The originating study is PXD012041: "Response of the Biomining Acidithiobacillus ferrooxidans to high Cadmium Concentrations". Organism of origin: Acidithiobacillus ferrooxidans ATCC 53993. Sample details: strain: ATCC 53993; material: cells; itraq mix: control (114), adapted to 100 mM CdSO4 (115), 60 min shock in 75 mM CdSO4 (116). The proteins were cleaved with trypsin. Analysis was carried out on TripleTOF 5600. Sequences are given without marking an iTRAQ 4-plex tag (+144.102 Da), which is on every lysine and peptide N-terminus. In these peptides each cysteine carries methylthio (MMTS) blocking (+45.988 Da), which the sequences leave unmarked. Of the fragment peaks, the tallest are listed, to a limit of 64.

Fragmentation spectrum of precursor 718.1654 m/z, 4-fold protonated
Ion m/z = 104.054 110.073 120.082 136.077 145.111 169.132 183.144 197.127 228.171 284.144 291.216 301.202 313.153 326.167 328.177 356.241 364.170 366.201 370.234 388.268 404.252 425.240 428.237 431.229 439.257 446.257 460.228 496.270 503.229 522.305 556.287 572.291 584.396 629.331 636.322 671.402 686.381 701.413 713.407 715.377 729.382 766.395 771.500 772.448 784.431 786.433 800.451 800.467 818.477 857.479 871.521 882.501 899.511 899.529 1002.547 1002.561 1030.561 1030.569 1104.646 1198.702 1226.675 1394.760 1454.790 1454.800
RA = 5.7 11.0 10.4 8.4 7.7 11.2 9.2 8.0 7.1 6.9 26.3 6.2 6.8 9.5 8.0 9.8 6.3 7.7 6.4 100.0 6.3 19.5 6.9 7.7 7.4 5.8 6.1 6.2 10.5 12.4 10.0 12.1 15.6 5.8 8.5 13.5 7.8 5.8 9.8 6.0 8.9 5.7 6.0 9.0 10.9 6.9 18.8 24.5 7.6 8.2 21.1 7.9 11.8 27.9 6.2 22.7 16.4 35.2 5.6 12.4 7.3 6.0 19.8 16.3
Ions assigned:
mz,ion
104.054,Imm-M
120.082,Imm-F
145.111,whole tag
291.216,y1+
388.268,y2+
431.229,int FSPV
584.396,y4+
713.407,b6+
800.467,y6-H2O+
818.477,y6+
Shortlist: {"GPPFAVM[Oxidation]PNIKPIVAGTGFSPVPK": 0.60}
Measured neutral mass: 2868.632 Da